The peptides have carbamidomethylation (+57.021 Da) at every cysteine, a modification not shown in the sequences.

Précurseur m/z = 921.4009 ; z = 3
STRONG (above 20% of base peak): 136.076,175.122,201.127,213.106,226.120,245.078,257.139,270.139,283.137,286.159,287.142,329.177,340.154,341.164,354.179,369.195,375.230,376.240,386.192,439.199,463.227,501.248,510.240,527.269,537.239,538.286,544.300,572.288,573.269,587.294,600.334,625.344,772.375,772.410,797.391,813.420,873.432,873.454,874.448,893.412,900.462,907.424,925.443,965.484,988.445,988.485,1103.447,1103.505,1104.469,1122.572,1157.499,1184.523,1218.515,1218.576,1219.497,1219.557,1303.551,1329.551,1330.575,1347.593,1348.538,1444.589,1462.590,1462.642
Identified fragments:
175.122 → y1 +R
375.230 → y3 +TV
625.344 → y5 +SY
772.410 → y6 +F
873.454 → y7 +T
988.485 → y8 +D
1103.505 → y9 +D
1218.515 → y10 +D
1347.593 → y11 +E
1462.590 → y12 +D
286.159 → b2 +VW
572.288 → b5 +TAN
797.391 → b7 +PQ
925.443 → b8 +Q
1329.551 → y11-H2O
1330.575 → y11-NH3
1444.589 → y12-H2O
369.195 → b3-H2O
354.179 → int(PQQ)
501.248 → int(PQQF)
136.076 → Y immonium
Assignment: VWTANPQQFVEDEDDDTFSYTVR
P(correct): 0.99
Modified residues: none
Elemental formula: C122H172N30O44
Explained intensity: 39%
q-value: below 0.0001
Source protein: Importin-9 (IPO9, Q96P70)
Residues: 377-399
Order not fixed by the main ion series: V1-W2, T3-N5, P6-Q7, F9-E11, S19-Y20, T21-V22

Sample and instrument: This sample is of Homo sapiens origin. Sample conditions: strain: 201B7 induced pluripotent stem cell line (passage 32); material: cell lysate tryptic digest. The protein sample was treated with trypsin for digestion. MS used: TripleTOF 5600.